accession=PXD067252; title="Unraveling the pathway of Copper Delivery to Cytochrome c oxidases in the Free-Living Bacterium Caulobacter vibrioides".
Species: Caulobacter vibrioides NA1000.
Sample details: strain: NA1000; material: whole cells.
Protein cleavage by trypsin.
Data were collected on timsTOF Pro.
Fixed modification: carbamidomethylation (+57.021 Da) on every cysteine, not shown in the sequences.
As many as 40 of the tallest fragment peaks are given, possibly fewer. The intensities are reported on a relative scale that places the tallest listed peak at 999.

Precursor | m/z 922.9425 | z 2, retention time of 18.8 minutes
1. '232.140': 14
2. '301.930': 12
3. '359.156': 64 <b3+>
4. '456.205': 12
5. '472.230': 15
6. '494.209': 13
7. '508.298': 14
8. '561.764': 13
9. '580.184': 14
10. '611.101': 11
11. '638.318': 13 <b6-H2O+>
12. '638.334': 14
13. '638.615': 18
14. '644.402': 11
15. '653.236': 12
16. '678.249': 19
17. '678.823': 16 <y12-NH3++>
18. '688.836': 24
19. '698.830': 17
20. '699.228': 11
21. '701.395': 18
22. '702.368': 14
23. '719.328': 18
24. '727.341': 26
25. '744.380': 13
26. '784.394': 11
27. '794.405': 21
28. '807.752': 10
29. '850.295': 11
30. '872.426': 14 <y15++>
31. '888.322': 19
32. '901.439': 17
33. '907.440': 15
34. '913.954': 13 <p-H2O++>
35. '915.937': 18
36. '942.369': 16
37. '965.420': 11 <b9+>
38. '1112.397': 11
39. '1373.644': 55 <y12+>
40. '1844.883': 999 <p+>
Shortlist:
- TQEIPSGHDPSKYETR (confidence 90%)
Mods: none
Elemental formula: C78H121N23O29
Calculated mass: 1843.8701 Da
Cleavages seen: 4 of 15
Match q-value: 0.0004
Species: Caulobacter vibrioides
Residues whose order the peaks leave open: Q2-E3, P5-D9, P10-R16